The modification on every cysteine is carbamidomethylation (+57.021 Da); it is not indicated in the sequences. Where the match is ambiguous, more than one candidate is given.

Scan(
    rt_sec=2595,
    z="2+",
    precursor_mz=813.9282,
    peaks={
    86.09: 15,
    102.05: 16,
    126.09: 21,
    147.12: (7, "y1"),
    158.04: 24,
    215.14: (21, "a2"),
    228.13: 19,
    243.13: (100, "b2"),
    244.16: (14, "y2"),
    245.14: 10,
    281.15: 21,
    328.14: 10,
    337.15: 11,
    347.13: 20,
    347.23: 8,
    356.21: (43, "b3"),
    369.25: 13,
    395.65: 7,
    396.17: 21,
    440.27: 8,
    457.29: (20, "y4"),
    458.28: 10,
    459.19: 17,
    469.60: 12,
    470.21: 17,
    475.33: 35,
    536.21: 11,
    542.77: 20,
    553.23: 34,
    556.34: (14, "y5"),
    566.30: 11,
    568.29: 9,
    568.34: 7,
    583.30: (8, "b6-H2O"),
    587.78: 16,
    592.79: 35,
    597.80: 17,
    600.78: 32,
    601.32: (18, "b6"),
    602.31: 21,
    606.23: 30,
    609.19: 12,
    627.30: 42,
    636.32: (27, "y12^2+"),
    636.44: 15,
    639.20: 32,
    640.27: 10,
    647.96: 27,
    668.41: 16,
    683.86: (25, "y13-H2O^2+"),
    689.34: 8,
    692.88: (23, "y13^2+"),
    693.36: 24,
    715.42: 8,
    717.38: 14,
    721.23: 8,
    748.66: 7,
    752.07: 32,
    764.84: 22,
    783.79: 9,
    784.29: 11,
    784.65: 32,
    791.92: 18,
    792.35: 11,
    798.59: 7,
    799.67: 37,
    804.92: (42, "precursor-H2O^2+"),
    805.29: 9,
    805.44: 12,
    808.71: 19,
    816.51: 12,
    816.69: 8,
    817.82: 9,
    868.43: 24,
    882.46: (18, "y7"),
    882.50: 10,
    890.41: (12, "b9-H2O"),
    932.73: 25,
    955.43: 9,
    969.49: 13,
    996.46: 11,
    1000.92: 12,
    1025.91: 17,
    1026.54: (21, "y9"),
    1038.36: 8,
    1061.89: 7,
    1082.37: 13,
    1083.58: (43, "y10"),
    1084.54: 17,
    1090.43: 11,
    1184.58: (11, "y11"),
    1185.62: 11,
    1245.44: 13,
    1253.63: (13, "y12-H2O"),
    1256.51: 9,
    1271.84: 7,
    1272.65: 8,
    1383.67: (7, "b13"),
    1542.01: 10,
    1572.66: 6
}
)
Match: LELSTGGSYYVGRPK [very strong]
PTMs: none | Monoisotopic mass: 1625.8413 Da | Mass error: +0.3 ppm | Matched intensity: 28% | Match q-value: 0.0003 | Measured neutral mass: 1625.842 Da

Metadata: Organism of origin: Morus alba. Conditions of this sample: material: suspension culture cells; extract: total protein, phenol extraction, tryptic digest. Proteins were proteolysed with trypsin. The peptide ions were fragmented by CID; the mass spectrometer was 6550 iFunnel Q-TOF LC/MS.